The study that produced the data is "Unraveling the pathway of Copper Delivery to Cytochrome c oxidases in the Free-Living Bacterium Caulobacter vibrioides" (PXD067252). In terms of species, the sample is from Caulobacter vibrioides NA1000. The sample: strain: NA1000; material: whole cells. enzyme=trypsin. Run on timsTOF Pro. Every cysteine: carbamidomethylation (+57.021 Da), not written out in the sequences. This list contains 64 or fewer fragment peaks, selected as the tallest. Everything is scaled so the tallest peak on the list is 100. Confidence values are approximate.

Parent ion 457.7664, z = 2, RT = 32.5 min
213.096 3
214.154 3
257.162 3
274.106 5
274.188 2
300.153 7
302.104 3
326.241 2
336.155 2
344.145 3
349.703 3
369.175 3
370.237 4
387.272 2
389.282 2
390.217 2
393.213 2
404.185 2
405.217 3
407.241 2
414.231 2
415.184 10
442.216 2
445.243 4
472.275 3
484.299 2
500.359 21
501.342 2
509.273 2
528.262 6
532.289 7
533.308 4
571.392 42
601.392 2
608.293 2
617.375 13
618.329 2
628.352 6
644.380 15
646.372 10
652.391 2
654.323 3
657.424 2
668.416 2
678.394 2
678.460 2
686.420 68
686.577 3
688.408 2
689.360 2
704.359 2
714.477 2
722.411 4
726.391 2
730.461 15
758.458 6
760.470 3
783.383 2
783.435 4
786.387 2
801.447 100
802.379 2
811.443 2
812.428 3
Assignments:
  274.188 y2+
  387.272 y3+
  500.359 y4+
  571.392 y5+
  686.420 y6+
  801.447 y7+
  344.145 b3+
  415.184 b4+
  528.262 b5+
  257.162 y2-NH3+
  668.416 y6-H2O+
  783.435 y7-H2O+
  722.411 b7-H2O+
  300.153 int. DAL
  326.241 int. LLV
Leading candidate: IDDALLVR (99%)
PTMs: none | Formula: C40H71N11O13 | Calculated monoisotopic mass: 913.5233 Da | Share of listed intensity explained: 61% | Backbone bonds with an ion: 6 of 7 | Protein's organism: Caulobacter vibrioides | Residues whose order the peaks leave open: V7-R8